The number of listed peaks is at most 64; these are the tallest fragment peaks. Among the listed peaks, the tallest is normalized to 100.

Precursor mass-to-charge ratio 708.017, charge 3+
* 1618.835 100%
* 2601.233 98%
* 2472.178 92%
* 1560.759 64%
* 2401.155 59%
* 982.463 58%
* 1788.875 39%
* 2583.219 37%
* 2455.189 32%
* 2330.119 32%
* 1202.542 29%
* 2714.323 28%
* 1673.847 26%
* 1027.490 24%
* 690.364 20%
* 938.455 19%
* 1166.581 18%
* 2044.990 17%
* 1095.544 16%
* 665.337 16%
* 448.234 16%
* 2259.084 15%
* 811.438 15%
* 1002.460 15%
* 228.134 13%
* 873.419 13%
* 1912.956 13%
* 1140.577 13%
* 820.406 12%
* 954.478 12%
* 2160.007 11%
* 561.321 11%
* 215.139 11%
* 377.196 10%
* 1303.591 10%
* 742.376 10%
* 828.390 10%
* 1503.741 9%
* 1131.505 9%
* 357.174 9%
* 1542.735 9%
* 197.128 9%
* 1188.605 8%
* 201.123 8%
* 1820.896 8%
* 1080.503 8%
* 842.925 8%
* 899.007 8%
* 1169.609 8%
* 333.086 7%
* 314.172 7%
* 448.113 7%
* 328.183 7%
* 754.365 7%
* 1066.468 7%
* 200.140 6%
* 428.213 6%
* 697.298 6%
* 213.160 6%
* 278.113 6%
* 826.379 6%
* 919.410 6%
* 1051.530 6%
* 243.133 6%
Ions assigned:
377.196 y3
448.234 y4
561.321 y5
665.337 b7
690.364 y6
828.390 b8
873.419 b16^2
938.455 b9-18
982.463 y8
1027.490 b10
1095.544 y9
1140.577 b11
1166.581 y10
ID: GHVLSGNYQALYEEIAAMR (99%)
Modifications: none; Chemical formula: C93H144N26O29S; Calculated monoisotopic mass: 2121.0313 Da; Bond coverage: 9 of 18; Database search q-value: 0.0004; From protein: Deoxyribose-phosphate aldolase (NEMVEDRAFT_v1g235129, A7S9A2); Location: 164-182; Neutral mass: 2121.029 Da; Stretches of unproven order: G1-N7, Y12-E13, A17-R19

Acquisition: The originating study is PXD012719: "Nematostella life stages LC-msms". The material is from Nematostella vectensis. The digestion used trypsin. What were the spectra measured on? Q Exactive. Multiply charged fragments may be listed at their singly charged m/z, since the data were charge-deconvoluted.